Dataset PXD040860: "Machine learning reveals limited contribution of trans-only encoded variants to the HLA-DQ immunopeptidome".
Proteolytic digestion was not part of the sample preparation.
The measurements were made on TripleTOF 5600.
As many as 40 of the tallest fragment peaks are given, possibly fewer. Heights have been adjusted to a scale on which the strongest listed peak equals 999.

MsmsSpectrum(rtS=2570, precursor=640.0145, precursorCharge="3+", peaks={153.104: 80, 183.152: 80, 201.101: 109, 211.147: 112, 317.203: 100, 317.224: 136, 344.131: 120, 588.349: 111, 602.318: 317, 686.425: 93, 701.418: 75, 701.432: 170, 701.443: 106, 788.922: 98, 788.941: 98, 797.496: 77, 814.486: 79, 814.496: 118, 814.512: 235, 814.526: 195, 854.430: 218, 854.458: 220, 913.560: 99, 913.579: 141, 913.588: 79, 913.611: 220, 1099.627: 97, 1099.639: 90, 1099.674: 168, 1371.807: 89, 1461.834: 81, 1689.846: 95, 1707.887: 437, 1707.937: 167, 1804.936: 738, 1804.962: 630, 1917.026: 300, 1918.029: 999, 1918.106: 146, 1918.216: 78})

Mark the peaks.
183.152 a2
211.147 b2
317.224 y3
344.131 int. PMD
588.349 y5
602.318 y15^3
701.432 y6
788.922 y13^2
797.496 y7-17
814.512 y7
854.458 y14^2
913.579 y8
1099.674 y9
1461.834 y12
1689.846 y14-18
1707.887 y14
1804.936 y15
1918.029 p

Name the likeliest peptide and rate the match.
LPMDTNFWVLLRDGIK
Confidence: 99%